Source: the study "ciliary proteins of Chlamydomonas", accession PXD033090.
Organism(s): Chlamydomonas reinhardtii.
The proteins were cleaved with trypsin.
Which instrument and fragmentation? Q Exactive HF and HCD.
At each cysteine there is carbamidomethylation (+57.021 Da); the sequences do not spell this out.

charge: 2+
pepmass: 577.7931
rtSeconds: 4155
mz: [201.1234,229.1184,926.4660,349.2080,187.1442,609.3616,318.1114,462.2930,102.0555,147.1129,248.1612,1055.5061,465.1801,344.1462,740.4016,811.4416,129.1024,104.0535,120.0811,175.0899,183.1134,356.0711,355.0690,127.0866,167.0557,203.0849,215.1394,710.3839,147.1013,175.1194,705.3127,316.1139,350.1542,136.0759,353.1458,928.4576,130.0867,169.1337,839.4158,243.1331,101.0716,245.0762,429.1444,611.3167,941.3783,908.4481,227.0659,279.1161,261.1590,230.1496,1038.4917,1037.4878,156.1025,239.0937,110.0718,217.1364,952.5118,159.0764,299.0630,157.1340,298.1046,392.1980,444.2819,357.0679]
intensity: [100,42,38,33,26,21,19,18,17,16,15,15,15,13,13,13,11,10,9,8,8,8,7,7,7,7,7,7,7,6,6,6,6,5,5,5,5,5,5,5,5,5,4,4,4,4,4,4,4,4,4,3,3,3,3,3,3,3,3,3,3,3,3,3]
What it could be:
* VEDAMFLTTK (prob. 99%)
Modified residues: none | Theoretical neutral mass: 1153.5689 Da | Share of listed intensity explained: 78% | Bonds covered: 9 of 9 | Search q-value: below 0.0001 | Organism: Chlamydomonas reinhardtii | Observed mass: 1153.572 Da
Ion assignments: {"y1 +K": 147.1129, "y2 +T": 248.1612, "y3 +T": 349.2080, "y4 +L": 462.2930, "y5 +F": 609.3616, "y6 +M": 740.4016, "y7 +A": 811.4416, "y8 +D": 926.4660, "y9 +E": 1055.5061, "b2 +VE": 229.1184, "b3 +D": 344.1462, "y1-H2O": 129.1024, "y1-NH3": 130.0867, "y2-H2O": 230.1496, "y4-H2O": 444.2819, "y8-H2O": 908.4481, "y9-NH3": 1038.4917, "a2": 201.1234, "int(AM-CO)": 175.0899, "int(LT-CO)": 187.1442, "int(AM)": 203.0849, "int(LT)": 215.1394, "int(ED-H2O)": 227.0659, "int(ED)": 245.0762, "int(FL)": 261.1590, "int(MF)": 279.1161, "int(EDA-H2O)": 298.1046, "int(EDA)": 316.1139, "int(DAM)": 318.1114, "int(AMF)": 350.1542, "int(MFL)": 392.1980, "int(DAMF)": 465.1801, "Imm-E": 102.0555, "Imm-M": 104.0535, "Imm-F": 120.0811}